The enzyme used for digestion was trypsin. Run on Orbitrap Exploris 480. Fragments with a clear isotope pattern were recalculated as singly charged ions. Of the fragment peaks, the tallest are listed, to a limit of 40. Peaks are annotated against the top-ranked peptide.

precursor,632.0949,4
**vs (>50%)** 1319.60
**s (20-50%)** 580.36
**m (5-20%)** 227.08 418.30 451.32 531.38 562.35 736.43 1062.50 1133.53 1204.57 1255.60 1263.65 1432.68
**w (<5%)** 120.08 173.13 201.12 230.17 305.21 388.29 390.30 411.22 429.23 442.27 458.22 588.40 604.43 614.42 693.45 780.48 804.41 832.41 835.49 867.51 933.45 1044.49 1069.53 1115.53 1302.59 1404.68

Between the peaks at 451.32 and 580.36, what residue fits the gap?
The separation is 129.04, consistent with glutamate (E) at residue mass 129.04.

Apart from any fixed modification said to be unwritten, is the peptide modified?
Yes. Modification list: a TMTpro tag on the N-terminus, oxidation on M2 and a TMTpro tag on K17.

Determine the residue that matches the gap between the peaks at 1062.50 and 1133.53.
For a gap of 71.03, the match is alanine (A), with residue mass 71.04.

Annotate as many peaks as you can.
internal-IS-CO at 173.13 | internal-IS at 201.12 | cleaved tag at 305.21 | b1+ at 442.27 | y1+ at 451.32 | b5-H2O++ at 458.22 | y2-H2O+ at 562.35 | y2+ at 580.36 | y3+ at 693.45 | y4+ at 780.48 | a4+ at 804.41 | b4+ at 832.41 | y5+ at 867.51 | b5+ at 933.45 | b6-H2O+ at 1044.49 | b6+ at 1062.50 | b7-CH4SO+ at 1069.53 | b7-H2O+ at 1115.53 | b7+ at 1133.53 | b8+ at 1204.57 | b9-CH4SO+ at 1255.60 | b9+ at 1319.60 | a10+ at 1404.68 | b10+ at 1432.68

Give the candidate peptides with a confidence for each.
* [+304.2071]-HM[+15.9949]GWTEAADLIISSIEK[+304.2071] (0.99)

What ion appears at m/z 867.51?
At m/z 867.51: y5+, corresponding to the last 5 residues (SSIEK), charge 1+.

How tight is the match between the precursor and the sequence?
We calculate m/z 632.0946, so the error is +0.5 ppm.

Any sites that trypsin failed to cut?
No, none.